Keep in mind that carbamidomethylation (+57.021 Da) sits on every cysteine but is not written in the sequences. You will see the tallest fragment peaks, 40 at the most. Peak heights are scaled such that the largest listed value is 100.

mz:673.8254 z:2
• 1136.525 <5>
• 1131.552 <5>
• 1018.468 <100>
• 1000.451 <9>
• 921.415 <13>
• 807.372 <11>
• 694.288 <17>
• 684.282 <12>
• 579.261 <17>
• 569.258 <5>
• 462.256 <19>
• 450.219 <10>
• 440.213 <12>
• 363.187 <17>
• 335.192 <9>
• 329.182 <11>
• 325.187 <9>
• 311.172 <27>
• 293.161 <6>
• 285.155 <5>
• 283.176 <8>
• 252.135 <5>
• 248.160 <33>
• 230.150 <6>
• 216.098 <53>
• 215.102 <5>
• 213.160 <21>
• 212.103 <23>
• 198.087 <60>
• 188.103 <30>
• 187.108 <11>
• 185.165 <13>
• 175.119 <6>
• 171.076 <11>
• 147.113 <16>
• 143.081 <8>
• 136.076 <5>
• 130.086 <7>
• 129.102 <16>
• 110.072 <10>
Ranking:
1) NTIPNIDEDSTK (confidence 99%)
Mods: none; Formula: C55H91N15O24; Monoisotopic mass: 1345.6361 Da; Precursor mass error: +0.1 ppm; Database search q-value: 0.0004; Species: Spodoptera frugiperda; Measured neutral mass: 1345.636 Da; Residues whose order the peaks leave open: N1-T2
Peak identities: 129.102 -> y1-H2O | 130.086 -> y1-NH3 | 147.113 -> y1 | 188.103 -> a2 | 198.087 -> b2-H2O | 212.103 -> PN internal | 216.098 -> b2 | 230.150 -> y2-H2O | 248.160 -> y2 | 311.172 -> b3-H2O | 325.187 -> IPN internal | 329.182 -> b3 | 335.192 -> y3 | 440.213 -> PNID internal | 450.219 -> y4 | 569.258 -> PNIDE internal | 579.261 -> y5 | 684.282 -> PNIDED internal | 694.288 -> y6 | 807.372 -> y7 | 921.415 -> y8 | 1000.451 -> y9-H2O | 1018.468 -> y9 | 1131.552 -> y10

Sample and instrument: The study covers Spodoptera frugiperda and Trichoplusia ni. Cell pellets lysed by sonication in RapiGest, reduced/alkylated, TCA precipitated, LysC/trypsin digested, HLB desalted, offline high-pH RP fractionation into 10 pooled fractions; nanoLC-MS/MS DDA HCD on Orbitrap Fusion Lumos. Recorded for this sample: strain: Sf21; material: cells; extract: tryptic peptides, high pH reversed-phase prefractionated; method: MaxQuant Andromeda peak list, HCD FTMS. Proteins were digested with trypsin. The peak lists were processed by MaxQuant, which moves fragments of known charge to their 1+ m/z.